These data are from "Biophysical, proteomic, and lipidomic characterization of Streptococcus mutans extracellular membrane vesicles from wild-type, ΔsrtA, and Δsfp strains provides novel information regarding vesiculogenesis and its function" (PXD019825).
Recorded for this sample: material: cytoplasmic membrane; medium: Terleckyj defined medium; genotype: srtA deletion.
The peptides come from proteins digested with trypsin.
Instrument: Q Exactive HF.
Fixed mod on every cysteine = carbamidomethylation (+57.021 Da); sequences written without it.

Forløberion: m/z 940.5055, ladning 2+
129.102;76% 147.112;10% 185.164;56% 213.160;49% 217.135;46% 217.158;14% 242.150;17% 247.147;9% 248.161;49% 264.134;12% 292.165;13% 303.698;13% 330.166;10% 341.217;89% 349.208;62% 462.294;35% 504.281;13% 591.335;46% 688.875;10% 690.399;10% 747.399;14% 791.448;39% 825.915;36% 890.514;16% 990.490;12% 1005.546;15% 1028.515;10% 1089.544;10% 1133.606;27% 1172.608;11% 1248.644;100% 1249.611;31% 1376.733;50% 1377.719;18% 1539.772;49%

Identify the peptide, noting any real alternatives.
VLQYKDQDVTVELTTK (confidence 99%)

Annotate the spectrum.
147.112 y1
248.161 y2
349.208 y3
462.294 y4
591.335 y5
690.399 y6
791.448 y7
890.514 y8
1005.546 y9
1133.606 y10
1248.644 y11
1376.733 y12
688.875 y12^2
1539.772 y13
213.160 b2
341.217 b3
504.281 b4
747.399 b6
990.490 b8
1089.544 b9
129.102 y1-H2O
825.915 y14-NH3^2
1172.608 b10-H2O
185.164 a2
242.150 internal LQ
292.165 internal YK
330.166 internal TVE

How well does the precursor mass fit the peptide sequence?
Calculated m/z 940.5042 implies an error of +1.4 ppm.

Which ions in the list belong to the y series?
y1, y2, y3, y4, y5, y6, y7, y8, y9, y10, y11, y12 and y13.